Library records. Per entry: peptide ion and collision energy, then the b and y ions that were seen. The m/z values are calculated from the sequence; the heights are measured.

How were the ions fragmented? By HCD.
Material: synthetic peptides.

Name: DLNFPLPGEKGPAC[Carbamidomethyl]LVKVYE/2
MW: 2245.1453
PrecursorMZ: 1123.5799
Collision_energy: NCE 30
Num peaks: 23
148.060 81 y1
229.118 272 b2
311.124 125 y2
343.161 929 b3
490.230 476 b4
538.287 442 y4
587.282 258 b5
637.356 99 y5
700.366 409 b6
748.864 109 b14++
773.900 272 y14++
797.419 115 b7
854.940 272 b16++
878.969 560 y16++
910.470 196 y7
918.987 131 b17++
952.503 247 y17++
968.522 999 b18++
1009.524 437 y18++
1050.053 445 b19++
1066.066 330 y19++
1135.582 140 y10
1546.793 123 y14

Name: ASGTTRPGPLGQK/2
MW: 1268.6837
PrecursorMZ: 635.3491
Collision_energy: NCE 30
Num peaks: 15
147.113 883 y1
159.076 232 b2
275.171 260 y2
332.193 543 y3
477.280 179 y9++
542.330 207 y5
556.315 484 y11++
574.294 991 b6
599.831 823 y12++
696.404 999 y7
728.369 310 b8
938.505 840 b10
995.527 612 b11
1111.622 256 y11
1123.585 618 b12

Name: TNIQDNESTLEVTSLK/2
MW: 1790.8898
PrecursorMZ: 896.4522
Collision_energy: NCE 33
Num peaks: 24
147.113 70 y1
216.098 999 b2
260.197 47 y2
329.182 202 b3
347.229 118 y3
448.277 259 y4
457.241 29 b4
547.345 171 y5
572.267 29 b5
676.388 156 y6
686.310 7 b6
732.365 17 y13++
788.907 10 y14++
789.472 97 y7
815.353 26 b7
890.519 108 y8
977.551 266 y9
1106.594 106 y10
1116.517 8 b10
1220.637 144 y11
1245.559 6 b11
1335.664 290 y12
1463.722 164 y13
1576.807 34 y14